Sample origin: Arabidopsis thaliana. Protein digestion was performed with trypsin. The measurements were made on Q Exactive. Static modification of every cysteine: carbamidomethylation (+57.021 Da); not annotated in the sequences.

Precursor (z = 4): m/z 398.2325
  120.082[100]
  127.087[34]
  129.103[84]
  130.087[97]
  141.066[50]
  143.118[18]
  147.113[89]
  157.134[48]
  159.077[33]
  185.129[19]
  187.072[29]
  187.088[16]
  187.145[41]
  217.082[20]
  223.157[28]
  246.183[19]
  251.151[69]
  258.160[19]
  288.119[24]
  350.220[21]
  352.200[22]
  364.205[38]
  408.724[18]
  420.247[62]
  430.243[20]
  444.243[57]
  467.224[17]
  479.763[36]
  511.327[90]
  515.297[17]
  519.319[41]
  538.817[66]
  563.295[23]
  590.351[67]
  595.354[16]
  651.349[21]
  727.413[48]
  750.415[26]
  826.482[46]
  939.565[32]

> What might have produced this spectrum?
LADTLHLVHAVSSVK (very high)

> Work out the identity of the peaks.
130.087 (y1-NH3+) | 147.113 (y1+) | 129.103 (y1-H2O+) | 251.151 (int. LH) | 590.351 (y6+) | 538.817 (y10++) | 420.247 (y4+) | 727.413 (y7+) | 157.134 (a2+) | 826.482 (y8+) | 519.319 (y5+) | 159.077 (int. AD-CO) | 939.565 (y9+) | 187.072 (int. AD) | 223.157 (int. LH-CO) | 288.119 (int. ADT) | 352.200 (y13++++) | 651.349 (b6+) | 350.220 (int. HLV) | 217.082 (int. DT) | 246.183 (y2+) | 185.129 (b2+) | 467.224 (int. DTLH) | 595.354 (y11++)